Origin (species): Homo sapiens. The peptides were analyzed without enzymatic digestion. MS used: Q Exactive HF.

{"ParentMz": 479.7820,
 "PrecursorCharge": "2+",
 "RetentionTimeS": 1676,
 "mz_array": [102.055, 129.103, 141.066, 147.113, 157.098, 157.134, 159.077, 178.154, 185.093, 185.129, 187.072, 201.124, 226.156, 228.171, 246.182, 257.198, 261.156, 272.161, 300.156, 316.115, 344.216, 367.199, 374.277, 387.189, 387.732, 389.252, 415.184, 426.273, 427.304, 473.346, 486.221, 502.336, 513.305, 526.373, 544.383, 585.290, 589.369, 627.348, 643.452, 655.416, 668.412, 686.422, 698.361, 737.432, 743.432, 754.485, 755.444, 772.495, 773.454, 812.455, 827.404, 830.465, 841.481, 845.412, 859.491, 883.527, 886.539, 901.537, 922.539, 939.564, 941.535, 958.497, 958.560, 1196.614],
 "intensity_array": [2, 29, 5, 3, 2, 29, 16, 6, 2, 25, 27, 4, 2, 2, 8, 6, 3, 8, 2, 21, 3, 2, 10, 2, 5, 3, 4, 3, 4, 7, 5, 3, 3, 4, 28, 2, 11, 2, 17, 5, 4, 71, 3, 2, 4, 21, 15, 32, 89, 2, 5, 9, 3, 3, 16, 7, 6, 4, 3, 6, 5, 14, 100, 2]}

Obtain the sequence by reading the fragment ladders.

The precursor's neutral mass is 957.549 Da, given m/z 479.7820 and charge 2+.

Start at 19.018 (water plus a proton) and follow the y series from the C-terminus:
y2 246.182: +227.164 = possibly K + V (order not shown)
y3 374.277: +128.095 = K
y4 473.346: +99.069 = V
y5 544.383: +71.037 = A
y6 643.452: +99.069 = V
y7 772.495: +129.043 = E
y8 901.537: +129.042 = E
Gap between the last y ion and the whole peptide (MH+): 57.02 = G

Take a proton (1.007) as the start and read the b series from the N-terminus:
b? 187.072: +186.065 = possibly W, or A + D, or E + G (order not shown)
b? 316.115: +129.043 = E
b? 415.184: +99.069 = V
b? 486.221: +71.037 = A
b? 585.290: +99.069 = V
b? 841.481: +256.191 = a mass that would fit K + K
What remains between the final b ion and the whole peptide (MH+, less water)? 99.07 = V

Between the cleavages of b 841.481 and y 246.182, by the precursor mass: 128.10 = K

The sequence assigned to this spectrum is GEEVAVKKV, and its computed mass is 957.549 Da.

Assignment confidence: 0.99
Annotation:
| m/z | ion |
|---|---|
| 958.560 | parent |
| 772.495 | y7 |
| 544.383 | y5 |
| 187.072 | b2 |
| 754.485 | y7-H2O |
| 316.115 | b3 |
| 643.452 | y6 |
| 159.077 | a2 |
| 374.277 | y3 |
| 246.182 | y2 |
| 883.527 | y8-H2O |
| 473.346 | y4 |
| 486.221 | b5 |
| 427.304 | AVKK internal |
| 415.184 | b4 |
| 901.537 | y8 |
| 841.481 | b8 |
| 228.171 | y2-H2O |
| 585.290 | b6 |
| 102.055 | E immonium |
| 387.189 | a4 |
| 300.156 | EVA internal |
Further peaks fit a co-eluting peptide: ALSPSLKNK, 2+, precursor 479.29. Ions: y1 147.113, b2 185.129, y2 261.156, b3 272.161, y3 389.252, y4 502.336, y5 589.369, y6 686.422, y7 773.454, y8 886.539